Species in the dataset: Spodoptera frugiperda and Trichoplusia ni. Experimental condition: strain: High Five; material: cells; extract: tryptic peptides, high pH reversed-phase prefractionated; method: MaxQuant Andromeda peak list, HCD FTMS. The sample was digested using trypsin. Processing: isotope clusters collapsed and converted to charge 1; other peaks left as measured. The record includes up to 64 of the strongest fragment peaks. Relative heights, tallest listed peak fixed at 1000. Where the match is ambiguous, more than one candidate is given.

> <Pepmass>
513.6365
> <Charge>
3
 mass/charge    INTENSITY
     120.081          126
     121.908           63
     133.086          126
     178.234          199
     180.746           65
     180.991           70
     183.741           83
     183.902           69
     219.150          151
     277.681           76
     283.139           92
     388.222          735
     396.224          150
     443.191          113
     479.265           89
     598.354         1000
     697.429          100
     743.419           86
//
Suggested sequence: VFPQGITVVPLPSGK (0.90)
Taxon: Trichoplusia ni; Neutral mass: 1537.888 Da
Assigned peaks: y4 at 388.222, y6 at 598.354, y7 at 697.429, b7 at 743.419, a2 at 219.150, PQG internal at 283.139, PQGI internal at 396.224, immonium F at 120.081